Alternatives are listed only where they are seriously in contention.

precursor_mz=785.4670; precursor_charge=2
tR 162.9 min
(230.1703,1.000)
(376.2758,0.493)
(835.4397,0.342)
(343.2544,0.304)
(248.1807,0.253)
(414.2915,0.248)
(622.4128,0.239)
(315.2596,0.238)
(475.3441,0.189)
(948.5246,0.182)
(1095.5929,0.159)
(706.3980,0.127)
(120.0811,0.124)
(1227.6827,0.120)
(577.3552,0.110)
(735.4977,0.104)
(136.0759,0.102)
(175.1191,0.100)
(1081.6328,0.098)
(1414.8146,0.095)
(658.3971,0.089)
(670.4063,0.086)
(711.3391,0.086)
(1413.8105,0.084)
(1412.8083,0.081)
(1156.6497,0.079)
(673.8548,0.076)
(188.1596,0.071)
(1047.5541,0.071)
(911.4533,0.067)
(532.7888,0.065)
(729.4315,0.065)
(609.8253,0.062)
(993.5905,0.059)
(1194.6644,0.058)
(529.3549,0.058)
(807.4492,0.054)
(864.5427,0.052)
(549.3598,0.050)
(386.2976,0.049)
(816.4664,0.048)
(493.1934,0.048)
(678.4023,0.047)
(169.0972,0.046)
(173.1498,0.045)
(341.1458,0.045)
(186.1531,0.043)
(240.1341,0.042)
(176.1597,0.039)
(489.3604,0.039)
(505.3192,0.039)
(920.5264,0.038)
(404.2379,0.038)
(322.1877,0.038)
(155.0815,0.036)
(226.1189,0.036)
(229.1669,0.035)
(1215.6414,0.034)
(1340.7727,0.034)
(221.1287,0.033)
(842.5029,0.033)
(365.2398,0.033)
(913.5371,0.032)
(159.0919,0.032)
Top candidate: [TMT6plex]-IAYEEIFVK[TMT6plex] - 99%
Molecular formula: C70[13C]8H122N12[15N]2O19
Calculated mass: 1568.9220 Da
Error: -1.6 ppm
Backbone bonds with an ion: 8 of 8
Organism: Homo sapiens
Stretches of unproven order: none
Peak assignments:
120.0811  imm F
136.0759  imm Y
230.1703  cleaved tag
315.2596  a1
343.2544  b1
376.2758  y1
386.2976  a2
414.2915  b2
475.3441  y2
493.1934  internal AYEE
549.3598  a3
577.3552  b3
622.4128  y3
678.4023  a4
706.3980  b4
735.4977  y4
807.4492  a5
835.4397  b5
864.5427  y5
920.5264  a6
948.5246  b6
993.5905  y6
1095.5929  b7
1156.6497  y7
1194.6644  b8
1227.6827  y8

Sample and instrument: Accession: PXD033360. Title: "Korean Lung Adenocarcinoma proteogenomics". Sample from Homo sapiens. Experimental condition: material: lung tissue; clinical group: never-smoker lung adenocarcinoma without EGFR or ALK alteration; extract: tryptic peptides, high-pH reversed-phase fraction, global proteome; fraction: 7. Digested with trypsin. MS instrument: Q Exactive | fragmentation: HCD.